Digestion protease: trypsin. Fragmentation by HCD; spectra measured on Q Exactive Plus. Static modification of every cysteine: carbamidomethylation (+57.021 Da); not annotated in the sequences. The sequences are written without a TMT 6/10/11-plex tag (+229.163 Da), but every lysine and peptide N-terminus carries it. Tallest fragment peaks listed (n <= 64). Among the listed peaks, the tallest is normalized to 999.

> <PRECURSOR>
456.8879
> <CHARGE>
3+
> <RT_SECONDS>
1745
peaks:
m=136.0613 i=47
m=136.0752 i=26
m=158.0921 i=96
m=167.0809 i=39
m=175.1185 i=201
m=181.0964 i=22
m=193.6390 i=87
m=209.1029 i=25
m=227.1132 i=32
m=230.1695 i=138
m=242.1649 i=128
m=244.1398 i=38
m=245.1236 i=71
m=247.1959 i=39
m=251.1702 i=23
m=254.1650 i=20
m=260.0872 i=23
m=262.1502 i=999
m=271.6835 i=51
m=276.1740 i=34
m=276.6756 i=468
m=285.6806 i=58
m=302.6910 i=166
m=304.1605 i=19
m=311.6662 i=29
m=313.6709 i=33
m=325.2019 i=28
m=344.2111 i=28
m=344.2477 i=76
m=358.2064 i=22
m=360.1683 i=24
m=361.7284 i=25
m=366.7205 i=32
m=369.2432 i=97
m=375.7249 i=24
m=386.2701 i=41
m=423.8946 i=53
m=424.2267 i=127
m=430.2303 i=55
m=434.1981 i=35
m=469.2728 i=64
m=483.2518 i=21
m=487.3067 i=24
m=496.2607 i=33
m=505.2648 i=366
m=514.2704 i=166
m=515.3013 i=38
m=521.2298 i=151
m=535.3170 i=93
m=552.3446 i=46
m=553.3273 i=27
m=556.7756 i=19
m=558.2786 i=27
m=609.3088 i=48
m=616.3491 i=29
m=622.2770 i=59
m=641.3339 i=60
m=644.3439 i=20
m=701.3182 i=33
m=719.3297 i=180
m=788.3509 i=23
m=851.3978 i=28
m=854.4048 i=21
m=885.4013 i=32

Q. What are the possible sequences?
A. RPS[Phospho]PTSGDSR (99%)

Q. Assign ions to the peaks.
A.
158.09 → y1-17
175.12 → y1
193.64 → b1^2+
230.17 → intact tag
242.16 → b2^2+
244.14 → y2-18
245.12 → y2-17
260.09 → int SGD
262.15 → y2
276.68 → b3-98^2+
325.20 → b4-98^2+
360.17 → y7^2+
375.72 → b5-98^2+
386.27 → b1
424.23 → prec-98^3+
434.20 → y4
505.26 → b8-98^2+
521.23 → y5
552.34 → b3-98
622.28 → y6
701.32 → y7-18
719.33 → y7
788.35 → y8-98
885.40 → y9-98

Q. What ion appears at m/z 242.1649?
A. What appears at m/z 242.1649 is b2^2+, namely the first 2 residues (RP), charge 2+.

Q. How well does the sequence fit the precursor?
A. Calculated m/z 456.8872 implies an error of +1.5 ppm.